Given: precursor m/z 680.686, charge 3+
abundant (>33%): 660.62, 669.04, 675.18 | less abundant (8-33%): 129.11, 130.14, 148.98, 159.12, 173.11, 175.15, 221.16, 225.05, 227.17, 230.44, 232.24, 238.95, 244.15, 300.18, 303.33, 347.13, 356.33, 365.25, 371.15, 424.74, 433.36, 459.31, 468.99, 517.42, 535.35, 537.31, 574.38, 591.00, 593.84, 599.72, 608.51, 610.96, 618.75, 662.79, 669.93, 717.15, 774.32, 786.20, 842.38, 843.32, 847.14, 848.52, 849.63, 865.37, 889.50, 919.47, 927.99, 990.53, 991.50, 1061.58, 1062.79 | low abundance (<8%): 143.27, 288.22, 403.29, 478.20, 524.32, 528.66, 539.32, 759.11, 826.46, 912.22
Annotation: 175.15 [y1], 459.31 [y3], 230.44 [y3(2+)], 574.38 [y4], 356.33 [y5(2+)], 865.37 [y7], 433.36 [y7(2+)], 468.99 [y8(2+)], 537.31 [y9(2+)], 610.96 [y10(2+)], 660.62 [y11(2+)], 717.15 [y12(2+)], 524.32 [y13(3+)], 842.38 [y14(2+)], 244.15 [b2], 159.12 [imm W]
Candidates, best first:
1) WGLNHLVFHAPGHDQRR - 0.99
Molecular formula: C92H134N32O22; Calculated monoisotopic mass: 2039.0350 Da; Share of listed intensity explained: 30%; Protein: F420-dependent glucose-6-phosphate dehydrogenase (fgd, A0QQJ4); Position in protein: 303-319; Organism: Mycolicibacterium smegmatis

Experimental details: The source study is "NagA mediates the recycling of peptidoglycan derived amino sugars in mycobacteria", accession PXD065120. Sample species: Mycolicibacterium smegmatis. Recorded for this sample: material: whole cells; medium: Middlebrook 7H9; time: mid-exponential phase (OD600 0.8); genotype: wild type. Digestion protease: trypsin. For these measurements the instrument was Orbitrap Fusion. Fragment m/z values are accurate only to about 0.5.